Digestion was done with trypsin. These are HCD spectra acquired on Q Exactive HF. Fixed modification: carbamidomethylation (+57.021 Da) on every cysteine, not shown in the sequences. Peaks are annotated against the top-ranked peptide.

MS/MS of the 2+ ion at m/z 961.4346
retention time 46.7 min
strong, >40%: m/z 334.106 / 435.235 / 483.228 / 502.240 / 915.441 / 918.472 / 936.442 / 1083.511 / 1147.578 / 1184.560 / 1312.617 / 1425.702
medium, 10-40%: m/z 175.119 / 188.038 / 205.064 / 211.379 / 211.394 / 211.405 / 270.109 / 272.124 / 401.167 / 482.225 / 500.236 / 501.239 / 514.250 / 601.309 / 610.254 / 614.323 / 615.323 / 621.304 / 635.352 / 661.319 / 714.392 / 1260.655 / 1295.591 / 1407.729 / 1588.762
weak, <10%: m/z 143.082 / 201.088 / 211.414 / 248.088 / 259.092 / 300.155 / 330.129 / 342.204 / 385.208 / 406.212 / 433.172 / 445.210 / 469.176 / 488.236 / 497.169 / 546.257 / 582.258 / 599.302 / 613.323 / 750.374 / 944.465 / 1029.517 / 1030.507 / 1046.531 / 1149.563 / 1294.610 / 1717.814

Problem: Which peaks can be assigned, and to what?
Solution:
175.12  y1
205.06  b2
270.11  b3-CH4SO
334.11  b3
433.17  b4-CH4SO
435.24  y3
469.18  a4
497.17  b4
546.26  b5-CH4SO
582.26  a5
610.25  b5
635.35  y5
750.37  y6
936.44  y8
1083.51  y9
1184.56  y10
1294.61  y11-H2O
1295.59  y11-NH3
1312.62  y11
1425.70  y12
1588.76  y13
1717.81  y14

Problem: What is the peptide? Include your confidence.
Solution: GM(+15.99)EYLQTFGEDTVPYR, confident

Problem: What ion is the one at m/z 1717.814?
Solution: m/z 1717.814 is y14: the last 14 residues (EYLQTFGEDTVPYR), charge 1+.

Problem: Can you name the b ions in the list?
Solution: b2, b3, b4 and b5.

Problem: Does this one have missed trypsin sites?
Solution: No site was missed.